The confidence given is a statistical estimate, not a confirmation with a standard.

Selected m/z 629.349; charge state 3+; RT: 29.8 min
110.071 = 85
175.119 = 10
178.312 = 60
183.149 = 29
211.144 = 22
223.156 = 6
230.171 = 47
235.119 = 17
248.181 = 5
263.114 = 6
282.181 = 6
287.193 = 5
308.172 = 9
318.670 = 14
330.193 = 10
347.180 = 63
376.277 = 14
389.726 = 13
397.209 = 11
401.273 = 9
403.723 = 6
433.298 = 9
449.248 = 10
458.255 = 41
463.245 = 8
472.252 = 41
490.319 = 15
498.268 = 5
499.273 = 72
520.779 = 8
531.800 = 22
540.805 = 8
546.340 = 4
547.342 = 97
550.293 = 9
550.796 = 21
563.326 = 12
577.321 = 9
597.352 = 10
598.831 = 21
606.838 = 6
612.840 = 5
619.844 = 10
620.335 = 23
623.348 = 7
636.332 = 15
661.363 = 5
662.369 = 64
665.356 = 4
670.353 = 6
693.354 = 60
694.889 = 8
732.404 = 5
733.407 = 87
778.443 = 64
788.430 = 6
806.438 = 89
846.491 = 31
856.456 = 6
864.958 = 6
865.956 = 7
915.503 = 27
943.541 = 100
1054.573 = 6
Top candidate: (+229.16)-GPDHGIHPLAN(+0.98)GGGK(+229.16), confident, 99%
Formula: C77[13C]8H134N22[15N]2O24 | Calculated mass: 1885.0212 Da | Protein match: Oil body-associated protein 1A (OBAP1A, Q9ZVY7) | Position in protein: 205-219 | Taxon: Arabidopsis thaliana | Observed mass: 1885.025 Da
Peak identities:
- imm H, 110.071
- internal PL-CO, 183.149
- internal PL, 211.144
- tag ion, 230.171
- internal HP, 235.119
- internal PLA, 282.181
- b1, 287.193
- internal HGI, 308.172
- b4²⁺, 318.670
- b5²⁺, 347.180
- y1, 376.277
- internal PLAN(+0.98), 397.209
- b6²⁺, 403.723
- y2, 433.298
- b7-H2O²⁺, 463.245
- b7²⁺, 472.252
- y3, 490.319
- b3, 499.273
- b8²⁺, 520.779
- y9²⁺, 540.805
- y4, 547.342
- b9²⁺, 577.321
- y10²⁺, 597.352
- b10²⁺, 612.840
- p-H2O³⁺, 623.348
- b4, 636.332
- y5, 662.369
- a5, 665.356
- b11²⁺, 670.353
- b5, 693.354
- y6, 733.407
- a6, 778.443
- b6-H2O, 788.430
- b6, 806.438
- y7, 846.491
- y8, 943.541

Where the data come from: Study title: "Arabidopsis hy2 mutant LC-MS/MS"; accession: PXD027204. This sample is of Arabidopsis thaliana origin. Sample conditions: strain: Col-4; material: seedlings; genotype: wild type; medium: half-strength Murashige and Skoog, 1% sucrose, agar; fraction: 5. Proteolysis was carried out with trypsin. The spectra come from Orbitrap Fusion Lumos, and fragmentation was by HCD.